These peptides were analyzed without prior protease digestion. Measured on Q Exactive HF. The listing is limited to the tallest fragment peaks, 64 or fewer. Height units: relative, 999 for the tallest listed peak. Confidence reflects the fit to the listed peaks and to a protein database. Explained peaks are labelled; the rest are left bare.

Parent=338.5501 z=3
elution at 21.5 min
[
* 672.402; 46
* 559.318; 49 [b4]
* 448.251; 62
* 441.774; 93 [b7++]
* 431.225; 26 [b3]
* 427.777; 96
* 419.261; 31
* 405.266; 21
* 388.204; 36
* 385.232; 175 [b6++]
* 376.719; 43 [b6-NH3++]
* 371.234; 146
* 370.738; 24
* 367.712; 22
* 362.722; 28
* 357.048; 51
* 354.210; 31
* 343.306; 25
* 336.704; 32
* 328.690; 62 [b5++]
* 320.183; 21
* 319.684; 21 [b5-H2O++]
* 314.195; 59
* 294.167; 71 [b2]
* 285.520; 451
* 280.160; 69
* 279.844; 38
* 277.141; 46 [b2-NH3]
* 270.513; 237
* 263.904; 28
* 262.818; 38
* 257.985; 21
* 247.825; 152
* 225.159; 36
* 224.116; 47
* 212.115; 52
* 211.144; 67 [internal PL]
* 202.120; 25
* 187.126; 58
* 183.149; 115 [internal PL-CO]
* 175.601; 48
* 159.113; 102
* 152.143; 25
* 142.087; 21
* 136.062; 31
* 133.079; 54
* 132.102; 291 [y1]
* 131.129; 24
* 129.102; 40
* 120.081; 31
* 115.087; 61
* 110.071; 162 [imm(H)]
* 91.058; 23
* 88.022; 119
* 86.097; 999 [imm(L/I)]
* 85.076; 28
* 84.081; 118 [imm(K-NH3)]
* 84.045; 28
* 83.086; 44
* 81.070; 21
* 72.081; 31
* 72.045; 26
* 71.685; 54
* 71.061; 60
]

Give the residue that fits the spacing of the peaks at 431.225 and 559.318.
For a gap of 128.093, the match is lysine (K), with residue mass 128.095.

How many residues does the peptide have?
8 residues in total.

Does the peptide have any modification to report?
The answer is no.

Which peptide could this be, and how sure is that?
HRHKPLLI [very strong, 99%]